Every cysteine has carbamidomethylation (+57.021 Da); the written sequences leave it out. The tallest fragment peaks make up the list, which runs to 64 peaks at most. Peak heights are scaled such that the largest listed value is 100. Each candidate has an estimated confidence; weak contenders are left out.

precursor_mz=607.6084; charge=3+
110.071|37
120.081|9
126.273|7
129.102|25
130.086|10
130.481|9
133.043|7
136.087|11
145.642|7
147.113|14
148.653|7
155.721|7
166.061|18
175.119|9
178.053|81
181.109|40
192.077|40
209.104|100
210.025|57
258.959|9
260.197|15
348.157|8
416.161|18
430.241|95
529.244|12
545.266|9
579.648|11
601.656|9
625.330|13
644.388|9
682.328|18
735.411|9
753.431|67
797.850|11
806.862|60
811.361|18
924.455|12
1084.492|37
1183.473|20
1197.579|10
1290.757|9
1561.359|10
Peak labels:
ion	m/z
y1 +R	175.12
y4 +PTG	430.24
y5 +D	545.27
y6 +H	682.33
y7 +E	811.36
y8 +I	924.46
y9 +C	1084.49
y10 +I	1197.58
y14²⁺	806.86
b2 +AH	209.10
y14-H2O²⁺	797.85
a2	181.11
internal PGTC	416.16
internal PGTCI	529.24
H immonium	110.07
C(cam) immonium	133.04
Sequences that fit: {"AHPGTCICIEHDPTGR": "99%"}
Modifications: only the fixed ones
Error: -3.3 ppm
Share of listed intensity explained: 50%
Bonds covered: 9 of 15
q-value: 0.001
Stretches of unproven order: A1-H2, P3-C6, P13-G15

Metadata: Protein digestion was performed with trypsin. Acquisition details: instrument Q Exactive, fragmentation HCD.